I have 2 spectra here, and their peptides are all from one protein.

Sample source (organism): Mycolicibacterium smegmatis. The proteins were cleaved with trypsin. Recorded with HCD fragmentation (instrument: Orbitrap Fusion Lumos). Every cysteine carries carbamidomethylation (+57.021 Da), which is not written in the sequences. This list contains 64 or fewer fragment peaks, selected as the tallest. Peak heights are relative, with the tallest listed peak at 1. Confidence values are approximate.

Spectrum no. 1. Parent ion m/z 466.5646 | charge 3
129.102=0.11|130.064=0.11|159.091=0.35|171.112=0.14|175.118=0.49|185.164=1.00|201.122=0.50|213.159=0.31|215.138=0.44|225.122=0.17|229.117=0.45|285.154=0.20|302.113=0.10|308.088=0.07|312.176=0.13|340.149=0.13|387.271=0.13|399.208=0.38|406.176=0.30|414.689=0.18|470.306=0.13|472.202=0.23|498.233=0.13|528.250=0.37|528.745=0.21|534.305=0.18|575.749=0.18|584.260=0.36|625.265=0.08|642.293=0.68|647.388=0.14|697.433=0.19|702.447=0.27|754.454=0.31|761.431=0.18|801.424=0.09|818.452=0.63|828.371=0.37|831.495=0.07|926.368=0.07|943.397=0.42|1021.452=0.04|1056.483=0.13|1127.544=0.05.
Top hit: IVELDWNESHR [0.99]
Fragment ions: 175.118 = y1, 312.176 = y2, 399.208 = y3, 528.250 = y4, 642.293 = y5, 828.371 = y6, 414.689 = y6^2+, 943.397 = y7, 472.202 = y7^2+, 1056.483 = y8, 528.745 = y8^2+, 213.159 = b2, 625.265 = y5-NH3, 406.176 = y6-NH3^2+, 926.368 = y7-NH3, 584.260 = y9-H2O^2+, 185.164 = a2, 201.122 = int VE-CO, 229.117 = int VE, 302.113 = int DW, 159.091 = immonium W

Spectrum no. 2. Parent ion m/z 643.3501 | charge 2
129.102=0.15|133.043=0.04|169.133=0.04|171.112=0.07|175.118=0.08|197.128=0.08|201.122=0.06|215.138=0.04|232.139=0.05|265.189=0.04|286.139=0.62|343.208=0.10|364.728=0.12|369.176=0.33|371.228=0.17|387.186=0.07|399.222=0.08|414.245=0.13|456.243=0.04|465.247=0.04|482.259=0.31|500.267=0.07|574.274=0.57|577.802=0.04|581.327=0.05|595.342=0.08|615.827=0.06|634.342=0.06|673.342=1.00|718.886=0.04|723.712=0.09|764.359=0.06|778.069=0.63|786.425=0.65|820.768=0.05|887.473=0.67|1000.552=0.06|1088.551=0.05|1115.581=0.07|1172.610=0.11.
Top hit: IGDLTIVCAPAR [0.99]
Fragment ions: 175.118 = y1, 343.208 = y3, 414.245 = y4, 574.274 = y5, 673.342 = y6, 786.425 = y7, 887.473 = y8, 1000.552 = y9, 1115.581 = y10, 1172.610 = y11, 171.112 = b2, 286.139 = b3, 399.222 = b4, 500.267 = b5, 577.802 = y11-H2O^2+, 482.259 = b5-H2O, 595.342 = b6-H2O, 371.228 = a4, 634.342 = parent-H2O^2+, 197.128 = int LT-H2O, 215.138 = int LT, 387.186 = int GDLT, 133.043 = immonium C(cam)

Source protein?
Zn-dependent hydrolase of the beta-lactamase fold-like protein (MSMEI_5488, I7FSV3).

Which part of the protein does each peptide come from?
IVELDWNESHR (209-219), IGDLTIVCAPAR (220-231).

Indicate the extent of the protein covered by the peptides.
They account for 23 of the protein's 371 residues (6%).